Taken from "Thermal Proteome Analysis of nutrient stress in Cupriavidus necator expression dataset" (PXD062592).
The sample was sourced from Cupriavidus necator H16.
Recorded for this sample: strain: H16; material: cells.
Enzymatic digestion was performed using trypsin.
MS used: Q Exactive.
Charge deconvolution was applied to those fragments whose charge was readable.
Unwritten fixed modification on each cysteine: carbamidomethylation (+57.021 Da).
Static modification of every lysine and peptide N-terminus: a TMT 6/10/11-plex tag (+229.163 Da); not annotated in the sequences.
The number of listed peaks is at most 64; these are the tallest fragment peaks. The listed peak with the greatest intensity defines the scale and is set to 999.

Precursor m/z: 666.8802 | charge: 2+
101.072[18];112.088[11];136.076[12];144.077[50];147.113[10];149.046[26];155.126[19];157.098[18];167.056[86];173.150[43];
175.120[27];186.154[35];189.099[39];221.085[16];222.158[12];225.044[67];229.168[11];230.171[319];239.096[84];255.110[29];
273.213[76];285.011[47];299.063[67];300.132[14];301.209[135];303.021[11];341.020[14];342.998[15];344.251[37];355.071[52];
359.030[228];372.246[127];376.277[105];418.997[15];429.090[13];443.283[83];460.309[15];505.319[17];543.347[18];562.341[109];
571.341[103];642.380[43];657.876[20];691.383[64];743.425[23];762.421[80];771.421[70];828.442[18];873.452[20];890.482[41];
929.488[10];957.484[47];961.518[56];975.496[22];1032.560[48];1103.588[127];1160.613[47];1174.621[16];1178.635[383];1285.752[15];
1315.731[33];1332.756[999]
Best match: AAAQAEGEK (prob. 99%)
Chemical formula: C51[13C]8H99N13[15N]2O19; Calculated mass: 1331.7451 Da; Precursor error: +0.6 ppm; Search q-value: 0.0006; Source protein: Large ribosomal subunit protein bL9 (rplI, Q0K9E8); Position in protein: 63-71; Observed mass: 1331.746 Da; Cleavage: one end was not made by the enzyme; Stretches of unproven order: none
Peak labels:
101.072,immonium Q
230.171,intact tag
273.213,a1
301.209,b1
344.251,a2
372.246,b2
376.277,y1
443.283,b3
505.319,y2
543.347,a4
562.341,y3
571.341,b4
642.380,b5
657.876,prec-H2O 2+
691.383,y4
743.425,a6
762.421,y5
771.421,b6
828.442,b7
873.452,y6-NH3
890.482,y6
929.488,a8
957.484,b8
961.518,y7
1032.560,y8
1332.756,prec